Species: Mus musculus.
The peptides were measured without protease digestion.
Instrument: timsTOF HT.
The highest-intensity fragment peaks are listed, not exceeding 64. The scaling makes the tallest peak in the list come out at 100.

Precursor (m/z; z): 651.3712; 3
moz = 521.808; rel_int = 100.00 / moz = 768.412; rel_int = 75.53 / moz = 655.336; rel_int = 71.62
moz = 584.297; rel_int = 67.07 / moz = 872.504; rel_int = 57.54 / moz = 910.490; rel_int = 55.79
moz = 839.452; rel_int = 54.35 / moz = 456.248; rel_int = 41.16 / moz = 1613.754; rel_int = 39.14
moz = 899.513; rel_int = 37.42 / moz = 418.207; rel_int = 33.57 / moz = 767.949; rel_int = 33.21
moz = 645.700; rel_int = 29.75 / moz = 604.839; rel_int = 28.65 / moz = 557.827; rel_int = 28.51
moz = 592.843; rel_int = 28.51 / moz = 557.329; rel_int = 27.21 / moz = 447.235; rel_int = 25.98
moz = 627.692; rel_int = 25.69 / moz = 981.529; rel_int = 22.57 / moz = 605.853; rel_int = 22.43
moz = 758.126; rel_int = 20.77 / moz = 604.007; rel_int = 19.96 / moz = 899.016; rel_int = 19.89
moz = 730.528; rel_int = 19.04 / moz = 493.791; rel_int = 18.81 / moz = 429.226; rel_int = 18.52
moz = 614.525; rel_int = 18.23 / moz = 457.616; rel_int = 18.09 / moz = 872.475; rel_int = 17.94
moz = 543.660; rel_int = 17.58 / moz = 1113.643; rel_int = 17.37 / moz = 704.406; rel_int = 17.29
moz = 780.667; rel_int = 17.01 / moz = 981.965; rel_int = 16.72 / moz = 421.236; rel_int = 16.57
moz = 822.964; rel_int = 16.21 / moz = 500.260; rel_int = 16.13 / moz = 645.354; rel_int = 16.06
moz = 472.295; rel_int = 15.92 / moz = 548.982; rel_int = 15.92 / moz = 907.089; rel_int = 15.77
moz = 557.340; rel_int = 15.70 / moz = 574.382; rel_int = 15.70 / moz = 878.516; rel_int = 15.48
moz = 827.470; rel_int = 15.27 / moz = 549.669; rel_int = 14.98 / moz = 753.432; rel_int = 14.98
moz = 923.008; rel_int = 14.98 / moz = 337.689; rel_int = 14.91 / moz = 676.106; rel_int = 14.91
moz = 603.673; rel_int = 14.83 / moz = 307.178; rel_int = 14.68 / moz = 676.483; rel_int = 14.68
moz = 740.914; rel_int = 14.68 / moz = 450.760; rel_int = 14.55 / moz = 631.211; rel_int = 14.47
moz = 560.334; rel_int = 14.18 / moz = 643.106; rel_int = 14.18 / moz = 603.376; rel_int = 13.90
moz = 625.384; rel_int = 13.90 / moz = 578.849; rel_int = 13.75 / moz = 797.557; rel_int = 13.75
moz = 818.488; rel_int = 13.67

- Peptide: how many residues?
  It contains 19 residues.

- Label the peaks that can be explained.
  447.235 y3, 584.297 y4, 655.336 y5, 768.412 y6, 839.452 y7, 910.490 y8, 981.529 y9, 604.839 y12^2, 767.949 y15^2, 604.007 y17^3, 627.692 y18^3, 418.207 b4, 872.504 b9, 521.808 b11^2, 1113.643 b12, 557.329 b12^2, 592.843 b13^2, 753.432 b16^2, 899.016 b18^2, 429.226 y3-H2O, 645.354 precursor-H2O^3, 645.700 precursor-NH3^3, 500.260 int AHKY, 557.827 b12^2 M+1, 899.513 b18^2 M+1

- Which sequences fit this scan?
  AAFQKVVAGVAAALAHKYH
Conf.: almost certain, 99%